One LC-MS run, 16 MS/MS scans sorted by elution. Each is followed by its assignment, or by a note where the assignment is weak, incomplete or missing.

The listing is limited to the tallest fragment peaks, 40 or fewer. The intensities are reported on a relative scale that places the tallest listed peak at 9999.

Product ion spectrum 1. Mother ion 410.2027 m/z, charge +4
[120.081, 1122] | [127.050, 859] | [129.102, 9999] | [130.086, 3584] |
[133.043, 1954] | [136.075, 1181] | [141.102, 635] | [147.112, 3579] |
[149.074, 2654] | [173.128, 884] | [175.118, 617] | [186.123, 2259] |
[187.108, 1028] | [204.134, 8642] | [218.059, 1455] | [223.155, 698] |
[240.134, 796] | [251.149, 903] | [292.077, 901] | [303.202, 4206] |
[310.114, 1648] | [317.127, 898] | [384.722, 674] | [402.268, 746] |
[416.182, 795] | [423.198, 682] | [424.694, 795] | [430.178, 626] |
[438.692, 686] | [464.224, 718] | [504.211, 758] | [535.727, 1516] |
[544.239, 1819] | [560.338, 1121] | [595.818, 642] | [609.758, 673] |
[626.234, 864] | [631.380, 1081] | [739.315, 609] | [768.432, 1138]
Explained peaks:
129.10 → y(1)-H2O
130.09 → y(1)-NH3
133.04 → immonium C(cam)
147.11 → y(1)
186.12 → y(2)-H2O
187.11 → y(2)-NH3
204.13 → y(2)
218.06 → internal C(+57.02)G
223.16 → internal IH-CO
251.15 → internal IH
292.08 → b(2)
303.20 → y(3)
310.11 → internal DH(+57.02)
317.13 → internal C(+57.02)GV
384.72 → y(8)++
402.27 → y(4)
423.20 → internal DH(+57.02)I
504.21 → b(8)++
560.34 → y(6)
595.82 → y(11)++
609.76 → b(11)-H2O++
631.38 → y(7)
768.43 → y(8)
Putative peptide: MC(+57.02)GVDH(+57.02)IHAGTVVGK
Assignment confidence: toss-up, 45%
Other possibilities: MC(+57.02)GVD(+57.02)HIHAGTVVGK (long shot, 20%); (+57.02)-MC(+57.02)GVDHIHAGTVVGK (long shot, 10%)
Same sequence; the site is what is uncertain.

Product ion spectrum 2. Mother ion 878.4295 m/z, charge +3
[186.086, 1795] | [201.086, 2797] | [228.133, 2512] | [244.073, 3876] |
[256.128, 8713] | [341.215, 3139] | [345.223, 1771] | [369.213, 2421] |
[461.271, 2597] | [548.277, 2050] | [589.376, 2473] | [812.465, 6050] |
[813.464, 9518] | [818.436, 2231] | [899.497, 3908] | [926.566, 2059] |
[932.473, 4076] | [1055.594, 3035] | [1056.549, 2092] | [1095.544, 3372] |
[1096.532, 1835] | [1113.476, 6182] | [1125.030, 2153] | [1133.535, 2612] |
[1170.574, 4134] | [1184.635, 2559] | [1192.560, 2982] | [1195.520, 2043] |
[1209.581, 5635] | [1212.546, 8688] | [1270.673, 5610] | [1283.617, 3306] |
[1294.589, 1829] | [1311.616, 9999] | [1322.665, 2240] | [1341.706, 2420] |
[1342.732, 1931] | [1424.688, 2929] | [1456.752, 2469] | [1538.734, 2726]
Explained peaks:
228.13 → a(2)
256.13 → b(2)
341.22 → a(3)
369.21 → b(3)
461.27 → y(4)
548.28 → y(9)++
818.44 → y(7)
932.47 → y(8)
1095.54 → y(9)
1113.48 → b(9)
1192.56 → y(10)-NH3
1195.52 → b(10)-NH3
1209.58 → y(10)
1212.55 → b(10)
1283.62 → a(11)
1294.59 → b(11)-NH3
1311.62 → b(11)
1322.67 → y(11)
1424.69 → b(12)
1538.73 → b(13)
Putative peptide: (+27.99)-LNLEDNDRDVVINYNNDKTNVK
Assignment confidence: likely, 75%
Other possibilities: -

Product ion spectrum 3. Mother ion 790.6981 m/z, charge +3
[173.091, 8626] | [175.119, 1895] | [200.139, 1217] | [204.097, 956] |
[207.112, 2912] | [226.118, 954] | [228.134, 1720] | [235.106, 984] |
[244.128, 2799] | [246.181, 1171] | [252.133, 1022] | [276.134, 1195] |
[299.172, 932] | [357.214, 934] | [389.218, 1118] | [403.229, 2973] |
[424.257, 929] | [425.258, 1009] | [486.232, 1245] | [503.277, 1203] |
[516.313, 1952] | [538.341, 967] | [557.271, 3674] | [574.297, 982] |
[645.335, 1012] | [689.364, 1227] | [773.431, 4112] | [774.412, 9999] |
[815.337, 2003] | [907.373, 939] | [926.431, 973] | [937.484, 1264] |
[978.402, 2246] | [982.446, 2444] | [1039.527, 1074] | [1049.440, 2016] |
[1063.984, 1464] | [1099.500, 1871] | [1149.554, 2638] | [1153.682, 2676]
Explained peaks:
173.09 → b(2)
226.12 → b(3)-H2O
244.13 → b(3)
246.18 → y(2)
357.21 → y(3)-NH3
503.28 → y(4)
689.36 → y(5)
937.48 → y(7)
982.45 → y(16)++
1063.98 → y(17)++
1099.50 → y(18)++
1149.55 → y(9)
Putative peptide: TAAYGH(+15.99)FGREDPDFTWEQVK
Assignment confidence: long shot, 35%
Other possibilities: -

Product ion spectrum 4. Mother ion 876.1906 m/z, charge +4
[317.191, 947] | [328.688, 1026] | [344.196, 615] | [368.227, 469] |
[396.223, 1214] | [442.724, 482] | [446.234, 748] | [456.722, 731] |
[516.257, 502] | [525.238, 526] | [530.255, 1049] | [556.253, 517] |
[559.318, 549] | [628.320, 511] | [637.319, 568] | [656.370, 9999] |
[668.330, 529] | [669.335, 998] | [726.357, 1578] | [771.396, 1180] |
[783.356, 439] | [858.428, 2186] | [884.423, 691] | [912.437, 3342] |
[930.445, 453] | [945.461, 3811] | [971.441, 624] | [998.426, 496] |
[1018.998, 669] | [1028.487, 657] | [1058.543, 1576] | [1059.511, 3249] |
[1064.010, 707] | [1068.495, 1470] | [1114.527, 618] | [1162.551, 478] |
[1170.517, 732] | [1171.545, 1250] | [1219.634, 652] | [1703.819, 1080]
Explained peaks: nothing assigned
Putative peptide: no peptide assigned

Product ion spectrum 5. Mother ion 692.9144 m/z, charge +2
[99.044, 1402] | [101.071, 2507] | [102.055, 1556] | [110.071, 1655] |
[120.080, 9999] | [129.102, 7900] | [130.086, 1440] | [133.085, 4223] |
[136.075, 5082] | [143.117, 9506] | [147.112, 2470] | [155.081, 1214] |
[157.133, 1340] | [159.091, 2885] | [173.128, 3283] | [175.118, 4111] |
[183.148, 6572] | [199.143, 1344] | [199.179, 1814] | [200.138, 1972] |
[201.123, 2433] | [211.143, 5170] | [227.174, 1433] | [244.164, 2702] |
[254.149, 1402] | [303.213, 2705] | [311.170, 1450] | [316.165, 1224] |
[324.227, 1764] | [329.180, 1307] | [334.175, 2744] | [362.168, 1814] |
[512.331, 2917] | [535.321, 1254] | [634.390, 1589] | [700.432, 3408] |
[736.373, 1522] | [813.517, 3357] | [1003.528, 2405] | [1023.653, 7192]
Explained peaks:
129.10 → y(1)-H2O
130.09 → y(1)-NH3
136.08 → immonium Y
147.11 → y(1)
244.16 → y(2)
324.23 → internal IPL
329.18 → internal GATV
334.18 → a(3)
362.17 → b(3)
512.33 → y(10)++
700.43 → y(7)
813.52 → y(8)
1023.65 → y(10)
Putative peptide: (+27.99)-YGIPLLGATVKPK
Assignment confidence: long shot, 35%
Other possibilities: -

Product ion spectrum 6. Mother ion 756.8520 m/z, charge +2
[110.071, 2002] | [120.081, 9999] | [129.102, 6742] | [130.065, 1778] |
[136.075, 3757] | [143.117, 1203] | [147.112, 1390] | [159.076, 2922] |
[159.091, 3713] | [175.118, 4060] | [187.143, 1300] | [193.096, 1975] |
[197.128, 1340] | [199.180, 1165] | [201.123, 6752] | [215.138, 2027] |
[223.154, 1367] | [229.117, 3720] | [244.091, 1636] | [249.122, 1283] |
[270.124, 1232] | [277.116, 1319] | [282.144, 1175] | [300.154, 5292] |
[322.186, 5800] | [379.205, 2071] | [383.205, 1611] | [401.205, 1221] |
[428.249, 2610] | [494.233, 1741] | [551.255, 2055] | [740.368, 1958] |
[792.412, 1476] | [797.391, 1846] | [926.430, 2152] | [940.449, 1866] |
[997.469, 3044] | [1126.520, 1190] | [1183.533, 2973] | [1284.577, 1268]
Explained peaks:
120.08 → immonium F
159.08 → internal TG
175.12 → y(1)
187.14 → internal LT-CO
197.13 → internal LT-H2O
201.12 → a(2)
215.14 → internal LT
229.12 → b(2)
249.12 → internal EF-CO
277.12 → internal EF
322.19 → y(2)
494.23 → y(3)
551.26 → y(4)
797.39 → y(6)
926.43 → y(7)
997.47 → y(8)
1126.52 → y(9)
1183.53 → y(10)
1284.58 → y(11)
Putative peptide: DLTGEAEFVGD(+57.02)FR
Assignment confidence: toss-up, 60%
Other possibilities: DLTGEAE(+57.02)FVGDFR (long shot, 10%)
Same sequence; the site is what is uncertain.

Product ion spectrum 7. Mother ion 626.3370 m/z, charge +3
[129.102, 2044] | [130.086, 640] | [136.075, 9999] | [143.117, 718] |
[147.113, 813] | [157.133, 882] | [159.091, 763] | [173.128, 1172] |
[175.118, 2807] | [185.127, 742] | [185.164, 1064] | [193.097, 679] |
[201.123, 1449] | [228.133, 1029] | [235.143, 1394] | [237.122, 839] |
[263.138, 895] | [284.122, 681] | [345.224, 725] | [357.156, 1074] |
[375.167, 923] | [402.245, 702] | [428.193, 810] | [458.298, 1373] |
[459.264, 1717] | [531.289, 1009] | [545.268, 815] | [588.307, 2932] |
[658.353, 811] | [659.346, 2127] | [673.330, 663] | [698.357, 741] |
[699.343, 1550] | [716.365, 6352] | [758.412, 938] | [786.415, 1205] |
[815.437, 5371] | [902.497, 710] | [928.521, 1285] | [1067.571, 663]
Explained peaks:
129.10 → a(1)
136.08 → immonium Y
157.13 → internal LA-CO
175.12 → y(1)
185.13 → internal LA
228.13 → internal VQ
345.22 → y(3)
357.16 → b(3)-H2O
375.17 → b(3)
459.26 → y(4)
588.31 → y(5)
658.35 → b(6)
698.36 → y(6)-H2O
699.34 → y(6)-NH3
716.37 → y(6)
786.42 → b(8)
815.44 → y(7)
928.52 → y(8)
Putative peptide: (+43.01)-ISMLAVAGYLVQENGIR
Assignment confidence: toss-up, 60%
Other possibilities: -

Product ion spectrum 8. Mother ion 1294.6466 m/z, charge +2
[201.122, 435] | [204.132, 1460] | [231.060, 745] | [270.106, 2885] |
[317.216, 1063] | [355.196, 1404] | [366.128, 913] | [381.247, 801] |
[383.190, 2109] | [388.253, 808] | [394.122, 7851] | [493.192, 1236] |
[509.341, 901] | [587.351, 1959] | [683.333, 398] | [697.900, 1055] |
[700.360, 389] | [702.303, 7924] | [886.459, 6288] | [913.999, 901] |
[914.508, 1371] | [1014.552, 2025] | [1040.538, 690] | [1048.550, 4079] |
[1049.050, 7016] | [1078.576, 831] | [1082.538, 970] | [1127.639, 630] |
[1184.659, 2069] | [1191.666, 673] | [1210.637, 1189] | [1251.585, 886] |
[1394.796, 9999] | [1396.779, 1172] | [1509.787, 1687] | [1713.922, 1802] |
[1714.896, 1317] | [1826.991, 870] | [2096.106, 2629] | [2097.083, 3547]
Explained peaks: nothing assigned
Putative peptide: unknown

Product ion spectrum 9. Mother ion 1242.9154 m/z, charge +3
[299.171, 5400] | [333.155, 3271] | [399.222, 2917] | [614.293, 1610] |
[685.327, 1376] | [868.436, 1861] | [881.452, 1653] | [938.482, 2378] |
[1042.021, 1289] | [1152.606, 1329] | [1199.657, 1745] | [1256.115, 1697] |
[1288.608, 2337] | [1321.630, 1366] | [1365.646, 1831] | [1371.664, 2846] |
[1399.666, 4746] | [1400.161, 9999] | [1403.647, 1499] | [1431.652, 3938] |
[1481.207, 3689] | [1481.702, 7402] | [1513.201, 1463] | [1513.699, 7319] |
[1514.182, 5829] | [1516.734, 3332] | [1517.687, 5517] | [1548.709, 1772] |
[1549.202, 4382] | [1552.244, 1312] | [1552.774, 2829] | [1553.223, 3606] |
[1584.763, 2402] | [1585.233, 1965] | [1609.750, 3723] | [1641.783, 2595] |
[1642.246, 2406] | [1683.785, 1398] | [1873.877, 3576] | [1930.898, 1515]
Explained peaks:
299.17 → b(3)
614.29 → b(6)-NH3
685.33 → b(7)-NH3
881.45 → y(7)
1365.65 → y(11)
1399.67 → y(24)-CH4SO++
1400.16 → y(24)-CH4SO++ M+1
1431.65 → y(24)++
1513.20 → y(25)++
1548.71 → y(26)++
1549.20 → y(26)++ M+1
Putative peptide: INAFNAAYGTESC(+57.02)VM(+15.99)SFIVNRPSNE(+57.02)PGFYLER
Assignment confidence: long shot, 25%
Other possibilities: INAFNAAYGTESC(+57.02)VM(+15.99)SFIVNRPSNEPGFYLE(+57.02)R (long shot, 10%)
Same sequence; the site is what is uncertain.

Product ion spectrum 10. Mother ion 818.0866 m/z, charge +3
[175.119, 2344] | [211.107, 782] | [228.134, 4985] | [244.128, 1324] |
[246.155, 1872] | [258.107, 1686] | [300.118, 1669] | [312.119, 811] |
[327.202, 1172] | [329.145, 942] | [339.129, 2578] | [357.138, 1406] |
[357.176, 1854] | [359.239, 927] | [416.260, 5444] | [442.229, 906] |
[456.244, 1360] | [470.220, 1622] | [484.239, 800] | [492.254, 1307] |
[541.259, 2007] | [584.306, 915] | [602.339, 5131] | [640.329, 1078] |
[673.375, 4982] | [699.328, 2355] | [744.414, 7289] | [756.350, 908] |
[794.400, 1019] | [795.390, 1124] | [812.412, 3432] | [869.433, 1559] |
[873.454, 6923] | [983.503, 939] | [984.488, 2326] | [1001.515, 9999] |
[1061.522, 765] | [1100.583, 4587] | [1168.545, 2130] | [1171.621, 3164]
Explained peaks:
175.12 → y(1)
211.11 → b(2)-NH3
228.13 → b(2)
246.16 → y(2)
258.11 → internal EQ
327.20 → b(3)
329.15 → internal QEA
339.13 → internal PSD(+57.02)-H2O
357.14 → internal PSD(+57.02)
357.18 → internal VEQ
359.24 → y(3)
416.26 → y(4)
456.24 → b(4)
470.22 → internal LPSD(+57.02)
492.25 → y(9)-H2O++
541.26 → internal PSD(+57.02)LA
584.31 → b(5)
602.34 → y(5)
640.33 → internal PSD(+57.02)LAV
673.38 → y(6)
699.33 → b(6)
744.41 → y(7)
794.40 → b(7)-H2O
795.39 → b(7)-NH3
812.41 → b(7)
873.45 → y(8)
983.50 → y(9)-H2O
984.49 → y(9)-NH3
1001.52 → y(9)
1100.58 → y(10)
1168.55 → b(10)
1171.62 → y(11)
Putative peptide: INVEQDLPSD(+57.02)LAVQEAAWGLAR
Assignment confidence: likely, 70%
Other possibilities: -

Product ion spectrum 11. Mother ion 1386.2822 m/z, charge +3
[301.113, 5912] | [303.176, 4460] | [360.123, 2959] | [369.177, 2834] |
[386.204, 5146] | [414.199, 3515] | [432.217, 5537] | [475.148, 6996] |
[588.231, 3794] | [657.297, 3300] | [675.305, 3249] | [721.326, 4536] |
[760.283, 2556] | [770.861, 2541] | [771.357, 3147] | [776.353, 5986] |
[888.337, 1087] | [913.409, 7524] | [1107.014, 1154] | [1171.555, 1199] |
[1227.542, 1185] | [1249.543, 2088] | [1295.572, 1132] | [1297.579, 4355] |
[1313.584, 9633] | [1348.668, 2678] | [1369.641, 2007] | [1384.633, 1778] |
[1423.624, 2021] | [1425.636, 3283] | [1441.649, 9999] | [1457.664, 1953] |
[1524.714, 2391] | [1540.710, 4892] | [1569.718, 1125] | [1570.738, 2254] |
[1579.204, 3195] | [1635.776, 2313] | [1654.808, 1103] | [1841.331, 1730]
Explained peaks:
301.11 → b(4)
303.18 → y(2)
360.12 → internal PM(+15.99)D
386.20 → a(5)
414.20 → b(5)
432.22 → y(3)
475.15 → internal PM(+15.99)DD
588.23 → internal PM(+15.99)DDI
657.30 → y(11)++
675.31 → y(6)
721.33 → y(13)++
770.86 → y(14)++
771.36 → y(14)++ M+1
776.35 → y(7)
888.34 → b(9)
913.41 → y(8)
1295.57 → y(11)-H2O
1313.58 → y(11)
1384.63 → y(12)
1423.62 → y(13)-H2O
1441.65 → y(13)
1540.71 → y(14)
1569.72 → y(29)-H2O++
1635.78 → y(15)-H2O
Putative peptide: AGGDLPM(+15.99)DDIGDATNEEVEGLDC(+57.02)LIVGAPTW(+15.99)HTGADEQR
Assignment confidence: long shot, 30%
Other possibilities: AGGDLPM(+15.99)DDIGDATNEEVEGLDC(+57.02)LIVGAP(+15.99)TWHTGADEQR (long shot, 5%)
Same sequence; the site is what is uncertain.

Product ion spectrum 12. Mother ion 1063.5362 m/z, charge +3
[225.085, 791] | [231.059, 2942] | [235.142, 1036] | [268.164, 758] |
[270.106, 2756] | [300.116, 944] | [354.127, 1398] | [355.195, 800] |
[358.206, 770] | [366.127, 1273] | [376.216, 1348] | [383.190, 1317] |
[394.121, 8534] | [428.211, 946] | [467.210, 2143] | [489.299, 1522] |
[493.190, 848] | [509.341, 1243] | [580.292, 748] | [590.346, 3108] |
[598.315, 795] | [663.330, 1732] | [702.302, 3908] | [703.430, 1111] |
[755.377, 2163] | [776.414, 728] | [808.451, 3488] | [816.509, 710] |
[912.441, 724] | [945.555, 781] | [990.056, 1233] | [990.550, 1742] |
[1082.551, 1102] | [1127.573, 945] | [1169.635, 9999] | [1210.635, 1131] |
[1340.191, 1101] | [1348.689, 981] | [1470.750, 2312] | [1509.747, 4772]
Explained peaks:
231.06 → b(2)
268.16 → internal PLG
300.12 → internal PSD
358.21 → y(3)-H2O
366.13 → a(3)
376.22 → y(3)
383.19 → internal DPLG
394.12 → b(3)
428.21 → internal KPSD
489.30 → y(4)
493.19 → b(4)
509.34 → internal PLGLK
590.35 → y(5)
703.43 → y(6)
816.51 → y(7)
945.56 → y(8)
990.06 → y(18)++
990.55 → y(18)++ M+1
1340.19 → y(25)-NH3++
1348.69 → y(25)++
1470.75 → y(13)
Putative peptide: DDYVP(+15.99)GDLGFDPLGLKPSDPEELITLQTK
Assignment confidence: toss-up, 40%
Other possibilities: -

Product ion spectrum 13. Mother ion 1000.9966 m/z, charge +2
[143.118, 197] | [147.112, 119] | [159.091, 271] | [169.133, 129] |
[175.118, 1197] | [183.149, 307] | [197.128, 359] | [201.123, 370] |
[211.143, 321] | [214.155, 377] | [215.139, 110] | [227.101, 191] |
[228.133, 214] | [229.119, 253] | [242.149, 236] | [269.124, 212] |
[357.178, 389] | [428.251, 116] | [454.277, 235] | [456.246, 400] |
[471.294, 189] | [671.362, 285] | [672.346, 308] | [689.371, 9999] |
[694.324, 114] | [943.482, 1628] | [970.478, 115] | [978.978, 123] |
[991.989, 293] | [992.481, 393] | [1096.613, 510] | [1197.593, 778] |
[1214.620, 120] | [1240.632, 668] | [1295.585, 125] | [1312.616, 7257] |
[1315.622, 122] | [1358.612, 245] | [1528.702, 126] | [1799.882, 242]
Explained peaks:
175.12 → y(1)
201.12 → a(2)
228.13 → internal AGV
229.12 → b(2)
242.15 → internal LAG
357.18 → b(4)
428.25 → a(5)
456.25 → b(5)
672.35 → y(7)-NH3
689.37 → y(7)
943.48 → y(19)++
991.99 → precursor-H2O++
992.48 → precursor-NH3++
1312.62 → b(13)
1358.61 → y(13)-NH3
1528.70 → y(15)-NH3
Putative peptide: DLAGVVAPTGFFDPAGFAAR with a sodium ion in place of a proton (+21.982 Da); the site is not settled
Assignment confidence: toss-up, 40%
Other possibilities: -

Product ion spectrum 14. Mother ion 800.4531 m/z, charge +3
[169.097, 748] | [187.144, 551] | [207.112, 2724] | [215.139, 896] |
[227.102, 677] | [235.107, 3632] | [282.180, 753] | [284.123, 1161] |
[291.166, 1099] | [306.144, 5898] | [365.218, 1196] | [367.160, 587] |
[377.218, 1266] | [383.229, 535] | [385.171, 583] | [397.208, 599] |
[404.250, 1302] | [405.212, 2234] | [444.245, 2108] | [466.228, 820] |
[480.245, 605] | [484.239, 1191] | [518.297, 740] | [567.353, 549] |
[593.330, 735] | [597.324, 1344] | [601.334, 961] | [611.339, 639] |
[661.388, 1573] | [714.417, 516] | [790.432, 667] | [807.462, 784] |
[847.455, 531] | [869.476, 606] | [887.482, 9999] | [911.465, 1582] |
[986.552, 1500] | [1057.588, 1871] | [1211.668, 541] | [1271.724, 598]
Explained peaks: nothing assigned
Putative peptide: no peptide assigned

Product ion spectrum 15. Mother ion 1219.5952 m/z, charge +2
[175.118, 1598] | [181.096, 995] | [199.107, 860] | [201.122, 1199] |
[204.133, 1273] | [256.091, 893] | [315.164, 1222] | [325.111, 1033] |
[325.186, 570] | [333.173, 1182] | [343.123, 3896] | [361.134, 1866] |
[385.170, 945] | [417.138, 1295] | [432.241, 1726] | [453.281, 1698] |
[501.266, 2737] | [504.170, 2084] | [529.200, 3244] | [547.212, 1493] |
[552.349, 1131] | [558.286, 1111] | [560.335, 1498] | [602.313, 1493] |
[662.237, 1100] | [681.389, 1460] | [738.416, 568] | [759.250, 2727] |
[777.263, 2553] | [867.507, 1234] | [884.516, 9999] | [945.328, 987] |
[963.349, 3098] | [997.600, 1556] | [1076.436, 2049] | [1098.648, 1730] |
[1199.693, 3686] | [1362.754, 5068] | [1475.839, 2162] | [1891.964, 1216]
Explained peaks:
204.13 → y(2)
256.09 → b(3)-H2O
315.16 → y(3)-H2O
325.19 → internal LPN
333.17 → y(3)
343.12 → b(4)-H2O
361.13 → b(4)
417.14 → internal WDD
432.24 → y(4)
453.28 → internal PNLK
504.17 → internal SWDD
529.20 → b(5)-H2O
547.21 → b(5)
552.35 → internal PNLKV
560.34 → y(5)
662.24 → b(6)
681.39 → internal PNLKVE
738.42 → y(13)++
759.25 → b(7)-H2O
777.26 → b(7)
884.52 → y(8)
945.33 → b(8)-H2O
963.35 → b(8)
997.60 → y(9)
1076.44 → b(9)
1098.65 → y(10)
1199.69 → y(11)
1362.75 → y(12)
1475.84 → y(13)
1891.96 → y(16)
Putative peptide: (+27.99)-SGTSWDDWLYTTLPNLKVEGK
Assignment confidence: very likely, 85%
Other possibilities: -

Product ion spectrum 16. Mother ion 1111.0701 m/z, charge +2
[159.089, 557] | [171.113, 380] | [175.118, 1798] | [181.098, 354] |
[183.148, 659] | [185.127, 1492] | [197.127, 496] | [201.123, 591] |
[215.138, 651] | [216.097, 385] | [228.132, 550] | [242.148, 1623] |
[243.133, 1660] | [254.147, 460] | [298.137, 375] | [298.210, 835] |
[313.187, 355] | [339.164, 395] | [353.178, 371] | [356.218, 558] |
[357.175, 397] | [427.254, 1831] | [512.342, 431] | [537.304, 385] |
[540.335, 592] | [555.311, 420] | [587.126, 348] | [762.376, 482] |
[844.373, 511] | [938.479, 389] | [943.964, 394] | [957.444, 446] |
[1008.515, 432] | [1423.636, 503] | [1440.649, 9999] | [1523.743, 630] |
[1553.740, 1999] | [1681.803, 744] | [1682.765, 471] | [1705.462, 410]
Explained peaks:
175.12 → y(1)
185.13 → b(2)
215.14 → internal LE-CO
242.15 → internal LQ
243.13 → internal LE
298.21 → b(3)
356.22 → internal LLE
427.25 → b(4)
512.34 → a(5)
540.34 → b(5)
844.37 → y(6)
1423.64 → y(11)-NH3
1440.65 → y(11)
1553.74 → y(12)
1681.80 → y(13)
Putative peptide: ALLELQLPAE(+57.02)ELYQAFC(+57.02)R
Assignment confidence: long shot, 35%
Other possibilities: ALLELQLPAEE(+57.02)LYQAFC(+57.02)R (long shot, 35%)
Same sequence; the site is what is uncertain.

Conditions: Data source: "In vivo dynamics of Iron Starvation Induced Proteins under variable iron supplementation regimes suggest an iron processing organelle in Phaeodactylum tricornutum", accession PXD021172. The sample under study is from Phaeodactylum tricornutum. The sample: material: cells. Protease: trypsin. The mass spectrometer was Q Exactive Plus.